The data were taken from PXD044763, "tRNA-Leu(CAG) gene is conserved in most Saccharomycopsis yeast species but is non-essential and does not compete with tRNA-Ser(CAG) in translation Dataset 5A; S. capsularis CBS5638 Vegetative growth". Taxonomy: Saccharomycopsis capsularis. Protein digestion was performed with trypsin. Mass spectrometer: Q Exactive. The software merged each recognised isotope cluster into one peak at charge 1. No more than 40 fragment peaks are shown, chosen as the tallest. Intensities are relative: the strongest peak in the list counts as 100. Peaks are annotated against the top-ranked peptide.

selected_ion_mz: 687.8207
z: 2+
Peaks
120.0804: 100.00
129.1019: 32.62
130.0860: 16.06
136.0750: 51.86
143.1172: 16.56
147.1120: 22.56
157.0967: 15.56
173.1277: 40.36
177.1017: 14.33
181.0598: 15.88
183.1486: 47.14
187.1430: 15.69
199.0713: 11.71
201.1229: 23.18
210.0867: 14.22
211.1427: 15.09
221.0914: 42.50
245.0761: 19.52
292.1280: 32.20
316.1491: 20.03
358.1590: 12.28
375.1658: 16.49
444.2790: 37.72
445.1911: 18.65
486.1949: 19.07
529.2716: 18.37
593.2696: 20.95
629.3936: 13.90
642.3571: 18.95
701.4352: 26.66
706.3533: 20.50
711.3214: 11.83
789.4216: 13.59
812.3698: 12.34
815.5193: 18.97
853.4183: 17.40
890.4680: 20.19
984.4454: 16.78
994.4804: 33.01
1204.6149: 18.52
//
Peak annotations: 120.0804 immonium F | 129.1019 y1-H2O | 130.0860 y1-NH3 | 147.1120 y1 | 199.0713 b2-H2O | 201.1229 y2-NH3 | 292.1280 internal SGF | 529.2716 y5-CH4SO | 593.2696 y5 | 642.3571 y6-CH4SO | 706.3533 y6 | 789.4216 y7-CH4SO | 853.4183 y7 | 890.4680 y8-CH4SO
Ranked matches:
  ESGFTFINNM(+15.99)AK	0.90
Modifications: oxidation on M10; Chemical formula: C60H91N15O20S; Matched intensity: 39%; Backbone bonds with an ion: 4 of 11; Order taken from the database: E1-T5, N8-A11